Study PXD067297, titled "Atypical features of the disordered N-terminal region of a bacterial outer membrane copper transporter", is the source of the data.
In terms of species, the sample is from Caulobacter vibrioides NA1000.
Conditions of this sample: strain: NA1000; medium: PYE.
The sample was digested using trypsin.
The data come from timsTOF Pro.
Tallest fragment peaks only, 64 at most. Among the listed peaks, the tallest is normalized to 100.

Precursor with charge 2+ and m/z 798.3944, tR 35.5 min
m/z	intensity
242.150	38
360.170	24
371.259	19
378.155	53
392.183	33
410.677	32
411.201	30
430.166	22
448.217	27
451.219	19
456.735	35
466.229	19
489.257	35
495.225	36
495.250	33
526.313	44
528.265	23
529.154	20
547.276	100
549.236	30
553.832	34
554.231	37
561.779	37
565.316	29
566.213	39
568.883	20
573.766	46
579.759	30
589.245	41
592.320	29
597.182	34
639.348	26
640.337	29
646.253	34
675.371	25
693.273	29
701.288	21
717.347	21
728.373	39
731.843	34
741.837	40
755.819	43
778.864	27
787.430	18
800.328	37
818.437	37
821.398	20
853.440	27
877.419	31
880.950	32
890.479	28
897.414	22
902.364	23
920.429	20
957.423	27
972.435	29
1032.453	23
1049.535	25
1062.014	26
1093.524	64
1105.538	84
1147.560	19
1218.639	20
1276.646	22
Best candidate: VDYITQTLDPESSK
Assignment confidence: 0.90
Modifications: none | Theoretical neutral mass: 1594.7726 Da | Bonds covered: 4 of 13 | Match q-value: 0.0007 | From protein: TonB-dependent receptor (CCNA_02232, A0A0H3CBJ0) | Residues: 542-555 | Protein's organism: Caulobacter vibrioides | Precursor neutral mass: 1594.774 Da | Residues whose order the peaks leave open: V1-Y3, T5-T7, L8-D9, P10-K14
Fragment matches:
547.276  y5
1105.538  y10
1218.639  y11
821.398  b7
1049.535  b9